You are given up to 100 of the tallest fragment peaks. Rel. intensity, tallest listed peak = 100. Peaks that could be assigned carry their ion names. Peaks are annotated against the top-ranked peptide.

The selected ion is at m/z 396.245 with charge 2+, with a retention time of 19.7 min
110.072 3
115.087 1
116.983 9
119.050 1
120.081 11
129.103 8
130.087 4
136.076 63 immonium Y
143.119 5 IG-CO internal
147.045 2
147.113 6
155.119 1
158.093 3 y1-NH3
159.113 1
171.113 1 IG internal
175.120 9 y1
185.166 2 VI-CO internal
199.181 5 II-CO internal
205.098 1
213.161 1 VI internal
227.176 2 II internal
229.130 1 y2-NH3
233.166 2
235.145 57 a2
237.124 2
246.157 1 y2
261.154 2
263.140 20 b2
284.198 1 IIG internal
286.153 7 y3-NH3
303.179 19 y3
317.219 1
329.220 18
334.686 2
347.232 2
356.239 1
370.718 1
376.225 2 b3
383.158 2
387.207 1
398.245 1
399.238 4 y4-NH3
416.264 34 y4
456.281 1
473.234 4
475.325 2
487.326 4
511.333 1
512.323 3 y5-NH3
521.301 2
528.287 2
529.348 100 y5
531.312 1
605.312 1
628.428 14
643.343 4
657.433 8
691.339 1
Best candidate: YVIIGAR (0.99)
Elemental formula: C37H62N10O9 | Calculated mass: 790.4701 Da | Intensity explained: 73% | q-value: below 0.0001 | Source protein: 3-octaprenyl-4-hydroxybenzoate carboxy-lyase family protein (DVU_2320, Q729N0) | Protein positions: 394-400 | Precursor neutral mass: 790.475 Da

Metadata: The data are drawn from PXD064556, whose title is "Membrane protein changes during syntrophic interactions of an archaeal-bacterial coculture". The study covers Nitratidesulfovibrio vulgaris str. Hildenborough and Methanococcus maripaludis S2. Recorded for this sample: material: whole cells; medium: CCMA medium, anaerobic, 37 °C; time: stationary phase. The digesting enzyme was trypsin. The spectra come from Orbitrap Exploris 480, and fragmentation was by HCD.